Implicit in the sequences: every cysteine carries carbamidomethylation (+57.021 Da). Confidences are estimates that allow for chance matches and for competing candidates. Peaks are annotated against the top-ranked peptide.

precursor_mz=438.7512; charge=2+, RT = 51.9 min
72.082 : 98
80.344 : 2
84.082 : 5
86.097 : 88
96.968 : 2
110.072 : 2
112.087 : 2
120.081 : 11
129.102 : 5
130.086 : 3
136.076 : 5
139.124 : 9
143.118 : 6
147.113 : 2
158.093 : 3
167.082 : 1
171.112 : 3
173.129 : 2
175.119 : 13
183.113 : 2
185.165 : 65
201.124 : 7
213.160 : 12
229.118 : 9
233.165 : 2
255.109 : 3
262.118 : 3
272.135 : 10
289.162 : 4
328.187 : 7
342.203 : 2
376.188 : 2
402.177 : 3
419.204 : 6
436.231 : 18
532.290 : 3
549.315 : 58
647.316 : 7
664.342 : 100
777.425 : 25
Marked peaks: 664.342: y5, 72.082: immonium V, 86.097: immonium L/I, 185.165: a2, 549.315: y4, 777.425: y6, 436.231: y3, 175.119: y1, 213.160: b2, 120.081: immonium F, 272.135: y2-17, 229.118: int(LD), 201.124: int(LD-28), 328.187: b3, 647.316: y5-17, 419.204: y3-17, 289.162: y2, 158.093: y1-17, 532.290: y4-17, 262.118: int(FN), 342.203: int(LDL), 112.087: immonium R-17, 376.188: int(DLF)
Peptide call: VLDLFNR
Probability correct: 0.99
Modifications: none
Intensity explained: 91%
Backbone bonds with an ion: 6 of 6
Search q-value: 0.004
Precursor neutral mass: 875.488 Da
Residues whose order the peaks leave open: none

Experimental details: Experimental condition: organism: Treponema phagedenis; material: cell pellet. The protease here was trypsin. Acquired on Q Exactive.